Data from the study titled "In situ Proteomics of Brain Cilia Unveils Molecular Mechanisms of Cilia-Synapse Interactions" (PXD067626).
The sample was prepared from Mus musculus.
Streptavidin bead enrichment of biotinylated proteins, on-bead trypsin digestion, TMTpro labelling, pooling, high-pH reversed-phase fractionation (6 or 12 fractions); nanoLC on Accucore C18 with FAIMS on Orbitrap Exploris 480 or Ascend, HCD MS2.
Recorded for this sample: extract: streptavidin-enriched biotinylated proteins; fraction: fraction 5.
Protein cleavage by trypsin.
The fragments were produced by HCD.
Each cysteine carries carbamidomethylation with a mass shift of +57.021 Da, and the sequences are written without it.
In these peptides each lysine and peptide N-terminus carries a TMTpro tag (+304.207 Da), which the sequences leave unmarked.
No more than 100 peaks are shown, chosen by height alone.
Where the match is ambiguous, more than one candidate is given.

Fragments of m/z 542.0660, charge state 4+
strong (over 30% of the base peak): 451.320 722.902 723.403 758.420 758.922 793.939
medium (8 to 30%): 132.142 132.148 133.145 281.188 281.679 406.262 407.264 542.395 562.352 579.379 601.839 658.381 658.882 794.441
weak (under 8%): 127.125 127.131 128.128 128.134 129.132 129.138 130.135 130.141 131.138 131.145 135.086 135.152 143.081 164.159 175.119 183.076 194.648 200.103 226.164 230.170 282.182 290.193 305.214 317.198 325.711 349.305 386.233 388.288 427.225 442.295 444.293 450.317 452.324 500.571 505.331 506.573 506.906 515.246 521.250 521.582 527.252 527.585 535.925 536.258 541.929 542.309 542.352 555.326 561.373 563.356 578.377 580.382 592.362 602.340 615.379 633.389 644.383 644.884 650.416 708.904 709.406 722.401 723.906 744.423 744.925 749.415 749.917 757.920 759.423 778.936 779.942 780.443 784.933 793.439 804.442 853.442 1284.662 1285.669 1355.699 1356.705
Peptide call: TVSPDRLELEAAQK (firm)
Modified residues: only the fixed ones; Formula: C82[13C]14H163N21[15N]4O30; Theoretical neutral mass: 2164.2349 Da; Mass error: +0.0 ppm; Bond coverage: 10 of 13; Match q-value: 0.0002; Taxon: Mus musculus; Precursor neutral mass: 2164.235 Da
Labelled peaks:
| m/z | ion |
|---|---|
| 127.125 | reporter ion |
| 127.131 | reporter ion |
| 128.128 | reporter ion |
| 128.134 | reporter ion |
| 129.132 | reporter ion |
| 129.138 | reporter ion |
| 130.135 | reporter ion |
| 130.141 | reporter ion |
| 131.138 | reporter ion |
| 131.145 | reporter ion |
| 132.142 | reporter ion |
| 132.148 | reporter ion |
| 133.145 | reporter ion |
| 135.152 | reporter ion |
| 143.081 | internal AA |
| 200.103 | internal AQ |
| 226.164 | y1 2+ |
| 281.679 | y2-NH3 2+ |
| 282.182 | y2-NH3 2+ iso1 |
| 290.193 | y2 2+ |
| 305.214 | tag ion |
| 317.198 | y3-NH3 2+ |
| 325.711 | y3 2+ |
| 406.262 | b1 |
| 451.320 | y1 |
| 452.324 | y1 iso1 |
| 505.331 | b2 |
| 562.352 | y2-NH3 |
| 563.356 | y2-NH3 iso1 |
| 579.379 | y2 |
| 580.382 | y2 iso1 |
| 592.362 | b3 |
| 601.839 | b8 2+ |
| 602.340 | b8 2+ iso1 |
| 633.389 | y3-NH3 |
| 650.416 | y3 |
| 658.381 | b9 2+ |
| 658.882 | b9 2+ iso1 |
| 722.902 | b10 2+ |
| 723.403 | b10 2+ iso1 |
| 723.906 | b10 2+ iso2 |
| 749.415 | b11-H2O 2+ |
| 749.917 | b11-H2O 2+ iso1 |
| 758.420 | b11 2+ |
| 758.922 | b11 2+ iso1 |
| 759.423 | b11 2+ iso2 |
| 778.936 | y11-NH3 2+ |
| 784.933 | b12-H2O 2+ |
| 793.939 | b12 2+ |
| 794.441 | b12 2+ iso1 |
| 804.442 | b5 |